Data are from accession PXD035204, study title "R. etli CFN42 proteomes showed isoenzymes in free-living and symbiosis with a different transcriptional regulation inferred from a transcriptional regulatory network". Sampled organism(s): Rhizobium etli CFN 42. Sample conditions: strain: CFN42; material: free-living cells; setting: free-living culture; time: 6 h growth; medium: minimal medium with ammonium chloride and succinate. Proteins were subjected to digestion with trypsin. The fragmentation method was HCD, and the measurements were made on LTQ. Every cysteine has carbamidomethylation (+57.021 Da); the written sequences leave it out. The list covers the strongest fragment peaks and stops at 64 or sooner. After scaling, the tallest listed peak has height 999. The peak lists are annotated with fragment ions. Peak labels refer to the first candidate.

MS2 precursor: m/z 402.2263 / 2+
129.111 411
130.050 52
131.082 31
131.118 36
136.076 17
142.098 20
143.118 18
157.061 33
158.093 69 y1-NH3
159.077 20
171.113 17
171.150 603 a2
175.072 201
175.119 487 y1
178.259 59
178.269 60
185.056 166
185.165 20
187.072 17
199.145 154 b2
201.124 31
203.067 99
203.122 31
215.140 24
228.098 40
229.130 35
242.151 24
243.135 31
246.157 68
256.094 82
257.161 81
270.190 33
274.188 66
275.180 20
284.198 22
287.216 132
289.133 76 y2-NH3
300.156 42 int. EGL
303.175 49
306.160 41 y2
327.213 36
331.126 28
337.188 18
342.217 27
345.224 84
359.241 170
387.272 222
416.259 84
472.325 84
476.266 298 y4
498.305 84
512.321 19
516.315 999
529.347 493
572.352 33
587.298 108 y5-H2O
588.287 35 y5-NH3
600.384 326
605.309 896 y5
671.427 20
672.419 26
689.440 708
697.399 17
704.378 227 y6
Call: VVEGLMR, 98%
Calculated monoisotopic mass: 802.4371 Da
Error: +1.2 ppm
Intensity explained: 35%
Bond coverage: 5 of 6
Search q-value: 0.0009
From protein: Cobalamin synthesis protein, P47K family (RHE_CH03625, Q2K456)
Position in protein: 83-89
Protein's organism: Rhizobium etli
Observed mass: 802.438 Da
Looks chimeric with: DSAGLLAR/2 at m/z 401.73, with 203.067 [b2] | 246.157 [y2] | 331.126 [b4] | 359.241 [y3] | 472.325 [y4] | 529.347 [y5] | 600.384 [y6]